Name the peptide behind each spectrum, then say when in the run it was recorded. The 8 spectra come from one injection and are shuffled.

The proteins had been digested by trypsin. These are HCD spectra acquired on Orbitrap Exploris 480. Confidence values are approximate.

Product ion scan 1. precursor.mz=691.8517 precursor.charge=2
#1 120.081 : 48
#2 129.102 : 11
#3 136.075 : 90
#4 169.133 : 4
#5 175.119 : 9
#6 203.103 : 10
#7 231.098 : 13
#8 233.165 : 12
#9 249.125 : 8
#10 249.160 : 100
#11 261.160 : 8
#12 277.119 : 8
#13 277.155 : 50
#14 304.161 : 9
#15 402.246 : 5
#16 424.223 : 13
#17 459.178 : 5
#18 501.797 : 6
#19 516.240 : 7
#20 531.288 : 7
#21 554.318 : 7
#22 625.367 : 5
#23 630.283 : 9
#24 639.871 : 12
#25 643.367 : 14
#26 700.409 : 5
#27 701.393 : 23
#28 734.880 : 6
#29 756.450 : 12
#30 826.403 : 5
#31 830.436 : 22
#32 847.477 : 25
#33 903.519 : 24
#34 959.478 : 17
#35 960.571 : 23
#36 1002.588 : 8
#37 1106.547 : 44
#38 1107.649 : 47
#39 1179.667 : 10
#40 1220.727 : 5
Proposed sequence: YIFEEGIENIR - 0.99
Peaks accounted for:
#1 120.081 : 48 imm(F)
#2 129.102 : 11 ?
#3 136.075 : 90 imm(Y)
#4 169.133 : 4 ?
#5 175.119 : 9 y1
#6 203.103 : 10 ?
#7 231.098 : 13 ?
#8 233.165 : 12 internal IF-CO
#9 249.125 : 8 internal FE-CO
#10 249.160 : 100 a2
#11 261.160 : 8 internal IF
#12 277.119 : 8 internal FE
#13 277.155 : 50 b2
#14 304.161 : 9 ?
#15 402.246 : 5 y3
#16 424.223 : 13 b3
#17 459.178 : 5 ?
#18 501.797 : 6 ?
#19 516.240 : 7 ?
#20 531.288 : 7 y4
#21 554.318 : 7 ?
#22 625.367 : 5 ?
#23 630.283 : 9 ?
#24 639.871 : 12 ?
#25 643.367 : 14 ?
#26 700.409 : 5 ?
#27 701.393 : 23 y6
#28 734.880 : 6 ?
#29 756.450 : 12 ?
#30 826.403 : 5 ?
#31 830.436 : 22 y7
#32 847.477 : 25 ?
#33 903.519 : 24 ?
#34 959.478 : 17 y8
#35 960.571 : 23 ?
#36 1002.588 : 8 ?
#37 1106.547 : 44 y9
#38 1107.649 : 47 ?
#39 1179.667 : 10 ?
#40 1220.727 : 5 ?
RT: 61.9 min

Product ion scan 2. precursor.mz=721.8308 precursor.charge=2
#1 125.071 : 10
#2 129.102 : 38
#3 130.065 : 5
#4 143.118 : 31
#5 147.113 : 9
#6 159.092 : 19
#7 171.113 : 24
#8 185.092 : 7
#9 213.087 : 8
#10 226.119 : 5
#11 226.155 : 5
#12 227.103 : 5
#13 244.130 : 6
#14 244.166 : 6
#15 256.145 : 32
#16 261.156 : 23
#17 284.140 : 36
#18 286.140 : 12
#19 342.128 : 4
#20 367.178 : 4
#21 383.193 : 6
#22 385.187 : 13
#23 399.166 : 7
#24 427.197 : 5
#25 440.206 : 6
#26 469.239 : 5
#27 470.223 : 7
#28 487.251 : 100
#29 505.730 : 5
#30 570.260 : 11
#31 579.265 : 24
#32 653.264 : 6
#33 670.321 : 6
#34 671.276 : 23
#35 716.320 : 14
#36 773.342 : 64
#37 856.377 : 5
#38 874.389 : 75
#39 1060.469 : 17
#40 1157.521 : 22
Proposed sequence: GLDPWTGGGDPENK - 0.99
Peaks accounted for:
#1 125.071 : 10 ?
#2 129.102 : 38 y1-H2O
#3 130.065 : 5 ?
#4 143.118 : 31 a2
#5 147.113 : 9 y1
#6 159.092 : 19 imm(W)
#7 171.113 : 24 b2
#8 185.092 : 7 internal DP-CO
#9 213.087 : 8 internal DP
#10 226.119 : 5 ?
#11 226.155 : 5 ?
#12 227.103 : 5 internal PE
#13 244.130 : 6 y2-NH3
#14 244.166 : 6 ?
#15 256.145 : 32 internal PW-CO
#16 261.156 : 23 y2
#17 284.140 : 36 internal PW
#18 286.140 : 12 b3
#19 342.128 : 4 internal DPE
#20 367.178 : 4 internal PWT-H2O
#21 383.193 : 6 b4
#22 385.187 : 13 internal PWT
#23 399.166 : 7 internal DPW
#24 427.197 : 5 ?
#25 440.206 : 6 ?
#26 469.239 : 5 y4-H2O
#27 470.223 : 7 y4-NH3
#28 487.251 : 100 y4
#29 505.730 : 5 ?
#30 570.260 : 11 y11-H2O^2
#31 579.265 : 24 y11^2
#32 653.264 : 6 ?
#33 670.321 : 6 b6
#34 671.276 : 23 ?
#35 716.320 : 14 y7
#36 773.342 : 64 y8
#37 856.377 : 5 y9-H2O
#38 874.389 : 75 y9
#39 1060.469 : 17 y10
#40 1157.521 : 22 y11
RT: 54.1 min

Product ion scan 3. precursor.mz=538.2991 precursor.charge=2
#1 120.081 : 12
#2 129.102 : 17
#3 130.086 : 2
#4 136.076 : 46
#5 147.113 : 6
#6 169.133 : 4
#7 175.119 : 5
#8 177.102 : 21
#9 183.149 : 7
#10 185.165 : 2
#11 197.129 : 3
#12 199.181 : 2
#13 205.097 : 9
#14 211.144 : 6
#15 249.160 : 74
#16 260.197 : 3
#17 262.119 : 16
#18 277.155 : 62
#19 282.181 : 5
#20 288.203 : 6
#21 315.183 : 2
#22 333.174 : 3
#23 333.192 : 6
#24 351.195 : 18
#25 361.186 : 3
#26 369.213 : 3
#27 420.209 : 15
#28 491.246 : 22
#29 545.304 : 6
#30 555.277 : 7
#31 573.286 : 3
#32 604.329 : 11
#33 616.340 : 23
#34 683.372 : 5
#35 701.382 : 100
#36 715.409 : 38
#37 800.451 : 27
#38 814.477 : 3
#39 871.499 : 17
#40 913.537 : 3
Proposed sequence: GFGVVAQEIR - 0.99
Peaks accounted for:
#1 120.081 : 12 imm(F)
#2 129.102 : 17 ?
#3 130.086 : 2 ?
#4 136.076 : 46 ?
#5 147.113 : 6 ?
#6 169.133 : 4 ?
#7 175.119 : 5 y1
#8 177.102 : 21 a2
#9 183.149 : 7 ?
#10 185.165 : 2 ?
#11 197.129 : 3 ?
#12 199.181 : 2 ?
#13 205.097 : 9 b2
#14 211.144 : 6 ?
#15 249.160 : 74 ?
#16 260.197 : 3 ?
#17 262.119 : 16 b3
#18 277.155 : 62 ?
#19 282.181 : 5 ?
#20 288.203 : 6 y2
#21 315.183 : 2 ?
#22 333.174 : 3 ?
#23 333.192 : 6 a4
#24 351.195 : 18 ?
#25 361.186 : 3 b4
#26 369.213 : 3 ?
#27 420.209 : 15 ?
#28 491.246 : 22 ?
#29 545.304 : 6 y4
#30 555.277 : 7 ?
#31 573.286 : 3 ?
#32 604.329 : 11 ?
#33 616.340 : 23 y5
#34 683.372 : 5 ?
#35 701.382 : 100 ?
#36 715.409 : 38 y6
#37 800.451 : 27 ?
#38 814.477 : 3 y7
#39 871.499 : 17 y8
#40 913.537 : 3 ?
RT: 55.9 min

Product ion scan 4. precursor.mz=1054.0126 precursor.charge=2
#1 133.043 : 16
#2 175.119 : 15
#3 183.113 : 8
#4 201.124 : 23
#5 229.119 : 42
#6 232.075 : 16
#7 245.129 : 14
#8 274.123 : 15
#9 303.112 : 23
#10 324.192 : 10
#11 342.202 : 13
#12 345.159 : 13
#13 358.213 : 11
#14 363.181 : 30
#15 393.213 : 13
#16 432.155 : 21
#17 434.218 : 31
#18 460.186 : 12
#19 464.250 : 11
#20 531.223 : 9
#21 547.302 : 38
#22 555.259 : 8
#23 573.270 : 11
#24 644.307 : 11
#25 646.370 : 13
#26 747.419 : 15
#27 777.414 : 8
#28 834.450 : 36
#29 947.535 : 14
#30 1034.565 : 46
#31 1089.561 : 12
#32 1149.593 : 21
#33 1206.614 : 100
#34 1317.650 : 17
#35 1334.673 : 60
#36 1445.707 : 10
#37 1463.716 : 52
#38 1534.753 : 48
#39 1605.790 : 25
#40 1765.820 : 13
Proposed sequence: EVIC[Carbamidomethyl]AAEQGDSLSTVLAGMR - 0.99
Peaks accounted for:
#1 133.043 : 16 imm(C(cam))
#2 175.119 : 15 y1
#3 183.113 : 8 ?
#4 201.124 : 23 a2
#5 229.119 : 42 b2
#6 232.075 : 16 internal C[Carbamidomethyl]A
#7 245.129 : 14 ?
#8 274.123 : 15 internal IC[Carbamidomethyl]
#9 303.112 : 23 internal C[Carbamidomethyl]AA
#10 324.192 : 10 b3-H2O
#11 342.202 : 13 b3
#12 345.159 : 13 internal IC[Carbamidomethyl]A
#13 358.213 : 11 ?
#14 363.181 : 30 y3
#15 393.213 : 13 ?
#16 432.155 : 21 internal C[Carbamidomethyl]AAE
#17 434.218 : 31 y4
#18 460.186 : 12 ?
#19 464.250 : 11 ?
#20 531.223 : 9 ?
#21 547.302 : 38 y5
#22 555.259 : 8 b5-H2O
#23 573.270 : 11 b5
#24 644.307 : 11 b6
#25 646.370 : 13 y6
#26 747.419 : 15 y7
#27 777.414 : 8 ?
#28 834.450 : 36 y8
#29 947.535 : 14 y9
#30 1034.565 : 46 y10
#31 1089.561 : 12 ?
#32 1149.593 : 21 y11
#33 1206.614 : 100 y12
#34 1317.650 : 17 y13-NH3
#35 1334.673 : 60 y13
#36 1445.707 : 10 y14-H2O
#37 1463.716 : 52 y14
#38 1534.753 : 48 y15
#39 1605.790 : 25 y16
#40 1765.820 : 13 y17
RT: 68.3 min

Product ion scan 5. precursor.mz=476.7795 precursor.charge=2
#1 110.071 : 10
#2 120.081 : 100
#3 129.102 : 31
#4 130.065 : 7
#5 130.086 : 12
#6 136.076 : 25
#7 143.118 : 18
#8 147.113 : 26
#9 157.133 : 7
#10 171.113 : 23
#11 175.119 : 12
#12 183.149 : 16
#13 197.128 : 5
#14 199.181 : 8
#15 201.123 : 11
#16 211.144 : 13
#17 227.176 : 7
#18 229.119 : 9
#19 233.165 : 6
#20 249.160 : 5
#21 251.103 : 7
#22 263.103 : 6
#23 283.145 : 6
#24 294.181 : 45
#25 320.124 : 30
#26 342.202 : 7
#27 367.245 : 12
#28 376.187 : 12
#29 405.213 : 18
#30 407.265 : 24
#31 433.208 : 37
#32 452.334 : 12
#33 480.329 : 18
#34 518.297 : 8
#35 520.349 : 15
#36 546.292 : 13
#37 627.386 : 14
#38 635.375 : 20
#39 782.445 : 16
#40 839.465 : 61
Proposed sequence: LGFDIIFK - 0.99
Peaks accounted for:
#1 110.071 : 10 ?
#2 120.081 : 100 imm(F)
#3 129.102 : 31 y1-H2O
#4 130.065 : 7 ?
#5 130.086 : 12 y1-NH3
#6 136.076 : 25 ?
#7 143.118 : 18 a2
#8 147.113 : 26 y1
#9 157.133 : 7 ?
#10 171.113 : 23 b2
#11 175.119 : 12 ?
#12 183.149 : 16 ?
#13 197.128 : 5 ?
#14 199.181 : 8 internal II-CO
#15 201.123 : 11 internal DI-CO
#16 211.144 : 13 ?
#17 227.176 : 7 internal II
#18 229.119 : 9 internal DI
#19 233.165 : 6 ?
#20 249.160 : 5 ?
#21 251.103 : 7 ?
#22 263.103 : 6 internal FD
#23 283.145 : 6 ?
#24 294.181 : 45 y2
#25 320.124 : 30 internal GFD
#26 342.202 : 7 internal DII
#27 367.245 : 12 ?
#28 376.187 : 12 internal FDI
#29 405.213 : 18 a4
#30 407.265 : 24 y3
#31 433.208 : 37 b4
#32 452.334 : 12 ?
#33 480.329 : 18 ?
#34 518.297 : 8 a5
#35 520.349 : 15 y4
#36 546.292 : 13 b5
#37 627.386 : 14 ?
#38 635.375 : 20 y5
#39 782.445 : 16 y6
#40 839.465 : 61 y7
RT: 71.4 min

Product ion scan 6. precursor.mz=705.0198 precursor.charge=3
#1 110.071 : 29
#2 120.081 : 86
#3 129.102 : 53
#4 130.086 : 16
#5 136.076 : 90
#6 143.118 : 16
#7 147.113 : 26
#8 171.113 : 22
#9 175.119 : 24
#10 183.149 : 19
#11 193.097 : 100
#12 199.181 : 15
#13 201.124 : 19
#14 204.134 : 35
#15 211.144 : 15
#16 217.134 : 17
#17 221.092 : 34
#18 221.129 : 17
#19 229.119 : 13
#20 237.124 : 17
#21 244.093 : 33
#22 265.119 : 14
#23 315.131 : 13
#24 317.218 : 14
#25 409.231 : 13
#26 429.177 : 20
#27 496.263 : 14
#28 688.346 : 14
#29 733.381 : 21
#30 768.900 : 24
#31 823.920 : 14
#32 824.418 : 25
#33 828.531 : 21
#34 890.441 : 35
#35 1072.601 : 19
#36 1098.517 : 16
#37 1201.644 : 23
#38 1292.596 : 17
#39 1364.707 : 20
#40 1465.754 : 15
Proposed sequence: GYIDQATYEEDLRELLGK - 0.99
Peaks accounted for:
#1 110.071 : 29 ?
#2 120.081 : 86 ?
#3 129.102 : 53 y1-H2O
#4 130.086 : 16 y1-NH3
#5 136.076 : 90 imm(Y)
#6 143.118 : 16 internal LG-CO
#7 147.113 : 26 y1
#8 171.113 : 22 internal LG
#9 175.119 : 24 ?
#10 183.149 : 19 ?
#11 193.097 : 100 a2
#12 199.181 : 15 ?
#13 201.124 : 19 internal ID-CO
#14 204.134 : 35 y2
#15 211.144 : 15 ?
#16 217.134 : 17 ?
#17 221.092 : 34 b2
#18 221.129 : 17 ?
#19 229.119 : 13 internal ID
#20 237.124 : 17 internal TY-CO
#21 244.093 : 33 internal DQ
#22 265.119 : 14 internal TY
#23 315.131 : 13 internal DQA
#24 317.218 : 14 y3
#25 409.231 : 13 ?
#26 429.177 : 20 ?
#27 496.263 : 14 ?
#28 688.346 : 14 ?
#29 733.381 : 21 y12^2
#30 768.900 : 24 y13^2
#31 823.920 : 14 y14-H2O^2
#32 824.418 : 25 y14-NH3^2
#33 828.531 : 21 y7
#34 890.441 : 35 y15^2
#35 1072.601 : 19 y9
#36 1098.517 : 16 ?
#37 1201.644 : 23 y10
#38 1292.596 : 17 ?
#39 1364.707 : 20 y11
#40 1465.754 : 15 y12
RT: 70.4 min

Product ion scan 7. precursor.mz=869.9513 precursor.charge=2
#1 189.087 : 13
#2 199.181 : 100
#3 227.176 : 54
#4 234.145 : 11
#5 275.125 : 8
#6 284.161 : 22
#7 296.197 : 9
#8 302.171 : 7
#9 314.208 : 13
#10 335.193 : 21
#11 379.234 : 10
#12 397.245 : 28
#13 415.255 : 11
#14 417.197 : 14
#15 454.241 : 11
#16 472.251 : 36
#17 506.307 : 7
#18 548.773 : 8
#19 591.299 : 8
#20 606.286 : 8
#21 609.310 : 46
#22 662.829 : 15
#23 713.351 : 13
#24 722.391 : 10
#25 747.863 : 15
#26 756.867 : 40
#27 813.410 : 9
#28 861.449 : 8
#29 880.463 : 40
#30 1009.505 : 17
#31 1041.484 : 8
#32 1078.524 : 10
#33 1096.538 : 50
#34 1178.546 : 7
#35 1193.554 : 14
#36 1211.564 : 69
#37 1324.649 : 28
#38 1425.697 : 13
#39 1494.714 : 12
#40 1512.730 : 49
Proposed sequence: IISTLDSEGTIHHTSK - 0.99
Peaks accounted for:
#1 189.087 : 13 internal ST
#2 199.181 : 100 a2
#3 227.176 : 54 b2
#4 234.145 : 11 y2
#5 275.125 : 8 internal HH
#6 284.161 : 22 internal IST-H2O
#7 296.197 : 9 b3-H2O
#8 302.171 : 7 internal IST
#9 314.208 : 13 b3
#10 335.193 : 21 y3
#11 379.234 : 10 ?
#12 397.245 : 28 b4-H2O
#13 415.255 : 11 b4
#14 417.197 : 14 internal STLD
#15 454.241 : 11 y4-H2O
#16 472.251 : 36 y4
#17 506.307 : 7 ?
#18 548.773 : 8 y10^2
#19 591.299 : 8 y5-H2O
#20 606.286 : 8 y11^2
#21 609.310 : 46 y5
#22 662.829 : 15 y12^2
#23 713.351 : 13 y13^2
#24 722.391 : 10 y6
#25 747.863 : 15 y14-H2O^2
#26 756.867 : 40 y14^2
#27 813.410 : 9 y15^2
#28 861.449 : 8 ?
#29 880.463 : 40 y8
#30 1009.505 : 17 y9
#31 1041.484 : 8 ?
#32 1078.524 : 10 y10-H2O
#33 1096.538 : 50 y10
#34 1178.546 : 7 ?
#35 1193.554 : 14 y11-H2O
#36 1211.564 : 69 y11
#37 1324.649 : 28 y12
#38 1425.697 : 13 y13
#39 1494.714 : 12 y14-H2O
#40 1512.730 : 49 y14
RT: 43.1 min

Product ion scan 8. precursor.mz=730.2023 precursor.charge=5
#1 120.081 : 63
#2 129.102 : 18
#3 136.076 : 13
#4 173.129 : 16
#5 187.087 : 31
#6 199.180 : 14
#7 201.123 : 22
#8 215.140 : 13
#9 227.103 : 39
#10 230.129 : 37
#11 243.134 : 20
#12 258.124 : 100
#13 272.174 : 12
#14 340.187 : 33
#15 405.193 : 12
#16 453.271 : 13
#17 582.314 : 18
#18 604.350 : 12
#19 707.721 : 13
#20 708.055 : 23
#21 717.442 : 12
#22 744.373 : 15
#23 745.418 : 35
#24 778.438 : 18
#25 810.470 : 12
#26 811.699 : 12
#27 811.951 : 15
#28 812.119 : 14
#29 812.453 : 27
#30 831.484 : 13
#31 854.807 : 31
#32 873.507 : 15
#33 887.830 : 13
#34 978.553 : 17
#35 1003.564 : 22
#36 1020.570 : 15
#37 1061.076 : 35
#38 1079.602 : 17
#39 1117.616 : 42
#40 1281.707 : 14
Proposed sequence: AWFPEIIEVGATVLDSNGKLALDKTFNAFVKPR - 0.99
Peaks accounted for:
#1 120.081 : 63 imm(F)
#2 129.102 : 18 ?
#3 136.076 : 13 ?
#4 173.129 : 16 internal TV-CO
#5 187.087 : 31 ?
#6 199.180 : 14 ?
#7 201.123 : 22 internal TV
#8 215.140 : 13 internal EI-CO
#9 227.103 : 39 internal PE
#10 230.129 : 37 a2
#11 243.134 : 20 internal EI
#12 258.124 : 100 b2
#13 272.174 : 12 y2
#14 340.187 : 33 internal PEI
#15 405.193 : 12 b3
#16 453.271 : 13 internal PEII
#17 582.314 : 18 internal PEIIE
#18 604.350 : 12 y10^2
#19 707.721 : 13 y19^3
#20 708.055 : 23 y19^3+i
#21 717.442 : 12 y6
#22 744.373 : 15 b6
#23 745.418 : 35 y20^3
#24 778.438 : 18 y21^3
#25 810.470 : 12 y14^2
#26 811.699 : 12 ?
#27 811.951 : 15 ?
#28 812.119 : 14 y22^3
#29 812.453 : 27 y22^3+i
#30 831.484 : 13 y7
#31 854.807 : 31 y24^3
#32 873.507 : 15 ?
#33 887.830 : 13 y25^3
#34 978.553 : 17 y8
#35 1003.564 : 22 y18^2
#36 1020.570 : 15 ?
#37 1061.076 : 35 y19^2
#38 1079.602 : 17 y9
#39 1117.616 : 42 y20^2
#40 1281.707 : 14 y24^2
RT: 78.2 min